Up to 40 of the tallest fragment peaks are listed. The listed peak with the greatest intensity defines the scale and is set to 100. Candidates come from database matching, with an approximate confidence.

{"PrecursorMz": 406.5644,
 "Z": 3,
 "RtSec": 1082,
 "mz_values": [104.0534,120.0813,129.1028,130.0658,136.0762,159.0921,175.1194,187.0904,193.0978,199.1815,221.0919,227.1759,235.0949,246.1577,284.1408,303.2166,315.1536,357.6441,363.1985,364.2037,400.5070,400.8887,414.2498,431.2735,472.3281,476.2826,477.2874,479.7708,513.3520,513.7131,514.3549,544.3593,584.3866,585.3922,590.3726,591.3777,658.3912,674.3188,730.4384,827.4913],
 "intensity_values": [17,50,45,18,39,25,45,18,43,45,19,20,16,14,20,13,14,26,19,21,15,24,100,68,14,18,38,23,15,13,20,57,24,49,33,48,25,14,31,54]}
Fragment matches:
m/z 175.1194: y1 +R
m/z 303.2166: y2 +K
m/z 431.2735: y3 +Q
m/z 544.3593: y4 +L
m/z 730.4384: y5 +W
m/z 827.4913: y6 +P
m/z 414.2498: y6++
m/z 479.7708: y7++ +M
m/z 674.3188: b5
m/z 187.0904: b3-H2O++
m/z 400.8887: prec-NH3+++
m/z 284.1408: internal PW
m/z 104.0534: imm M
m/z 159.0921: imm W
Sequence: KMMPWLQKR
Confidence: 90%
Alternatives: -
Mods: none | Calculated mass: 1216.6573 Da | Explained intensity: 42% | Bond coverage: 7 of 8 | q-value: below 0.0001 | Neutral mass: 1216.671 Da | Order not fixed by the main ion series: K1-M2

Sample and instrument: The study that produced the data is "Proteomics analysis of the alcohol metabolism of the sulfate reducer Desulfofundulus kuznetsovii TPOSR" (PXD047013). This sample is of Desulfofundulus sp. TPOSR origin. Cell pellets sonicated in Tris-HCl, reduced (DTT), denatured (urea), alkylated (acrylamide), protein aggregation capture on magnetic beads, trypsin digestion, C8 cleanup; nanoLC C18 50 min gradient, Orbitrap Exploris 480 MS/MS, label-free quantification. Recorded for this sample: strain: TPOSR (DSM 110707); genome: GCF_011393055.1; material: cells; treatment: lactate (20 mM) as electron donor; time: mid-exponential phase. The enzyme used for digestion was trypsin. MS2 spectra: HCD, acquired on Orbitrap Exploris 480.